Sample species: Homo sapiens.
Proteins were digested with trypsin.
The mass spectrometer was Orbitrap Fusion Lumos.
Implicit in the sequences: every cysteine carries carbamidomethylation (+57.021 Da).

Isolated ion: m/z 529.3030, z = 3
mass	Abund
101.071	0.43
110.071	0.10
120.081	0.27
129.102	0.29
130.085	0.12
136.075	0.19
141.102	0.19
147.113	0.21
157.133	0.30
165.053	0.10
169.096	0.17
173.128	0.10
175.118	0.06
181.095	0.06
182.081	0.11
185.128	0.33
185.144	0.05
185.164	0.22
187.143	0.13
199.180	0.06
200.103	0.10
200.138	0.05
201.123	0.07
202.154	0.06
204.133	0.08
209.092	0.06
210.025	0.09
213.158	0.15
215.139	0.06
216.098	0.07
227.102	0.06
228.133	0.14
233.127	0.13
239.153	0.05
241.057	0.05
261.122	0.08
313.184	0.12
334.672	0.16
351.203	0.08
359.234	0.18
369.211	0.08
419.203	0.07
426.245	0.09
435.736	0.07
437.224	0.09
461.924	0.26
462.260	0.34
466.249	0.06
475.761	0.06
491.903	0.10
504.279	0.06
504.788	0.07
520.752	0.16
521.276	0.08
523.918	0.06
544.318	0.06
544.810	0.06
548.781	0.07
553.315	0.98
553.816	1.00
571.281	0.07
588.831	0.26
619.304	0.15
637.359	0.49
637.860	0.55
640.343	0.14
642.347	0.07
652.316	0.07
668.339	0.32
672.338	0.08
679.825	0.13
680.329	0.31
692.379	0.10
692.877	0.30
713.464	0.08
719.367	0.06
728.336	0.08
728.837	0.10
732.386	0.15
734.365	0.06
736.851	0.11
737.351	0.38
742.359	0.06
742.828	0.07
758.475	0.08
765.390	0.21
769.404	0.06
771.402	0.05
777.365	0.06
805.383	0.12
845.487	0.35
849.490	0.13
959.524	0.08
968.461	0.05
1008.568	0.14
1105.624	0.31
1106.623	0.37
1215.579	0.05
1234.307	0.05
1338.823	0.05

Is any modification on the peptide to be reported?
No reportable modification.

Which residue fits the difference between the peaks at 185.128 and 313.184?
The gap is 128.056, which matches glutamine (Q), residue mass 128.059.

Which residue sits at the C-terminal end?
Lysine [K].

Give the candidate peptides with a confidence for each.
LAQPAPYSAIKEAVK (confidence 99%)

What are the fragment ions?
imm(Q) = 101.071; y1-H2O = 129.102; y1-NH3 = 130.085; imm(Y) = 136.075; y1 = 147.113; a2 = 157.133; b2 = 185.128; b3 = 313.184; y9++ = 504.788; y10++ = 553.315; y10++ isotope = 553.816; y11++ = 588.831; y12++ = 637.359; y12++ isotope = 637.860; y13-H2O++ = 692.379; y13-NH3++ = 692.877; y7 = 758.475; y9 = 1008.568; y10 = 1105.624; y10 isotope = 1106.623
Looks chimeric with: INFDKYHPGYFGK/3 at m/z 529.27, with y2 = 204.133; b2 = 228.133; y3 = 351.203; y5 = 571.281; y6 = 668.339; y8 = 968.461